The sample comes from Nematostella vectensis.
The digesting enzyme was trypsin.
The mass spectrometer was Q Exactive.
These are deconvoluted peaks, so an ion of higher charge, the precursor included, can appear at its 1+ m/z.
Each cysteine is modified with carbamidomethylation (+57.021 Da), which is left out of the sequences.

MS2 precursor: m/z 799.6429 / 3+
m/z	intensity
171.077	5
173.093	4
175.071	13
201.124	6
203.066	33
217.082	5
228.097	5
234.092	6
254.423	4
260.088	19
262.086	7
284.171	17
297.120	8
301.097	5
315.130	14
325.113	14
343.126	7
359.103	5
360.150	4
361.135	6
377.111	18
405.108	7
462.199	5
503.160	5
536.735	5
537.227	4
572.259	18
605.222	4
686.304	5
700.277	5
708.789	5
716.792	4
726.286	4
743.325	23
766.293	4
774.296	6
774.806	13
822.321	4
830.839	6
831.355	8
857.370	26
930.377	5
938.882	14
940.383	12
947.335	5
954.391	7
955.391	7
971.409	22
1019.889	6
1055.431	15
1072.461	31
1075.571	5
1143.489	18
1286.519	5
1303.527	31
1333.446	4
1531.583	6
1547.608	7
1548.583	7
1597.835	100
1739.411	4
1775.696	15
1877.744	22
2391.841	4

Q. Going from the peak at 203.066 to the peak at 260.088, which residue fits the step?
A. Gap: 57.022 | Match: glycine (G) | Residue mass: 57.021

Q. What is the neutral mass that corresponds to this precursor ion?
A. 2395.907 Da, which is the difference m/z − 1.00728 multiplied by 3.

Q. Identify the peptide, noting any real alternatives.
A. SDGTCTDIDECATNNGNCQHK - firm, 99%

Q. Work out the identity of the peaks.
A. 284.171 -> y2, 572.259 -> y4, 686.304 -> y5, 743.325 -> y6, 857.370 -> y7, 971.409 -> y8, 1072.461 -> y9, 536.735 -> y9 2+, 1143.489 -> y10, 1303.527 -> y11, 716.792 -> y12 2+, 1547.608 -> y13, 774.296 -> y13 2+, 830.839 -> y14 2+, 1775.696 -> y15, 938.882 -> y16 2+, 203.066 -> b2, 260.088 -> b3, 361.135 -> b4, 954.391 -> y8-NH3, 1055.431 -> y9-NH3, 822.321 -> y14-NH3 2+, 930.377 -> y16-NH3 2+, 343.126 -> b4-H2O, 503.160 -> b5-H2O, 947.335 -> b9-H2O, 175.071 -> a2, 173.093 -> AT internal, 217.082 -> TD internal, 234.092 -> TC-CO internal, 262.086 -> TC internal, 359.103 -> CTD-H2O internal, 377.111 -> CTD internal, 405.108 -> DEC internal, 955.391 -> y8-NH3 M+1

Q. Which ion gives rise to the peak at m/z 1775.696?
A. m/z 1775.696: y15, the last 15 residues (DIDECATNNGNCQHK), charge 1+.

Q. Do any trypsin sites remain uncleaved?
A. No site was missed.

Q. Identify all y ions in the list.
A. y2, y4, y5, y6, y7, y8, y9, y10, y11, y12, y13, y14, y15 and y16.